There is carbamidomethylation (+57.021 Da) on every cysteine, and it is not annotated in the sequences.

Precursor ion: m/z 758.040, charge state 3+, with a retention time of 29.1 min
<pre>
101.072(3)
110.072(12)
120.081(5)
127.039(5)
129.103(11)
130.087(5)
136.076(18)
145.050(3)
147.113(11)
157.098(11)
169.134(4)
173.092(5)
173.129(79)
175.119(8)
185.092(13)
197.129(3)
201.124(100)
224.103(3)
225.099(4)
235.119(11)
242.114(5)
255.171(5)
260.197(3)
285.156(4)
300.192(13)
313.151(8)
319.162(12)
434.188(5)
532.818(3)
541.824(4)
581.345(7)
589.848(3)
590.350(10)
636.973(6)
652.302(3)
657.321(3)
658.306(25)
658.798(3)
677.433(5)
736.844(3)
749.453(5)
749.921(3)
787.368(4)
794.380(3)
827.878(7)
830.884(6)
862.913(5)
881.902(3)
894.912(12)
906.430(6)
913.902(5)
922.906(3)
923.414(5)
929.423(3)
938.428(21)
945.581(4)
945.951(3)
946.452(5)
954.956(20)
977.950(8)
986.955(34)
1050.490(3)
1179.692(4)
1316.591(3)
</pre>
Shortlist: {"SIVPSGASTGVHEALEM[+15.9949]RDGDK": "near certain"}
PTMs: oxidation on M17; Cleavages seen: 12 of 21; Protein: Enolase 1 (ENO1, P00924); Protein positions: 33-54; Measured neutral mass: 2271.098 Da; Residues the ladder does not order: S1-I2, G6-A7, G10-V11, H12-E13, A14-R18, G20-D21
Fragment matches: 147.113: y1, 319.162: y3, 434.188: y4, 1050.490: y9, 1316.591: y11, 658.798: y11(2+), 736.844: y13(2+), 787.368: y14(2+), 830.884: y15(2+), 894.912: y17(2+), 938.428: y18(2+), 986.955: y19(2+), 658.306: y19(3+), 201.124: b2, 300.192: b3, 129.103: y1-H2O, 130.087: y1-NH3, 862.913: y17-CH4SO(2+), 906.430: y18-CH4SO(2+), 929.423: y18-H2O(2+), 954.956: y19-CH4SO(2+), 977.950: y19-H2O(2+), 173.129: a2, 157.098: internal GV, 169.134: internal VP-CO, 185.092: internal PS, 197.129: internal VP, 224.103: internal PSG-H2O, 242.114: internal PSG, 313.151: internal PSGA, 110.072: immonium H

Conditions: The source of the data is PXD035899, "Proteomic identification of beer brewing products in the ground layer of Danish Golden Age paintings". Palaeoproteomic analysis of the ground layer of canvas paintings from the Danish Golden Age, to identify the protein-based materials used. Samples from ten paintings were digested and measured by LC-MS/MS alongside laboratory blanks, and the data were also processed with a metabolomics workflow. Conditions of this sample: material: painting ground layer (canvas). Enzymatic digestion was performed using trypsin. MS instrument: Q Exactive HF | fragmentation: HCD.